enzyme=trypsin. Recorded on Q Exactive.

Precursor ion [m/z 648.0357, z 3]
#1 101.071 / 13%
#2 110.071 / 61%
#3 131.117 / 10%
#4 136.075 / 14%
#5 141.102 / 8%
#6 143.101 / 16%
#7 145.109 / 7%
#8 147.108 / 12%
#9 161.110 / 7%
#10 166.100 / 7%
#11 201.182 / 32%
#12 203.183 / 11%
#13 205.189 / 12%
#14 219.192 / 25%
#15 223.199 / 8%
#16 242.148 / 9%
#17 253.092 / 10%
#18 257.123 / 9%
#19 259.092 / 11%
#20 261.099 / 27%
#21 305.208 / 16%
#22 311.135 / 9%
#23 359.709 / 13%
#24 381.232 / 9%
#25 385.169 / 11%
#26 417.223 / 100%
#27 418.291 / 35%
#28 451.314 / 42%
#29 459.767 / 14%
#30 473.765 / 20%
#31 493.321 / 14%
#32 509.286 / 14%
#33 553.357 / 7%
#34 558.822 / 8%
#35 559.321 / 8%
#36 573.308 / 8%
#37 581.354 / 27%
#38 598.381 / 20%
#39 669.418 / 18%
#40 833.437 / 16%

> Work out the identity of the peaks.
451.314  y1+
598.381  y2+
669.418  y3+
418.291  b1+
581.354  b2+
359.709  b3++
833.437  b4+
417.223  b4++
473.765  b5++
509.286  b6++
573.308  b7++
553.357  a2+
253.092  int(HD)
257.123  int(QQ)
101.071  imm. Q
110.071  imm. H
136.075  imm. Y
305.208  cleaved tag

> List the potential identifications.
[+304.2054]-LYHDIAQQAFK[+304.2054], probability 0.99

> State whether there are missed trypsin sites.
Missed cleavages: none.

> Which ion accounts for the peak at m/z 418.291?
m/z 418.291 is due to b1+, that is, the first residue (L), charge 1+.

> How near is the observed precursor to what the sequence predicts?
The computed m/z is 648.0384; the error is therefore -4.2 ppm.

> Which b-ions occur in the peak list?
b1, b2, b3, b4, b5, b6 and b7.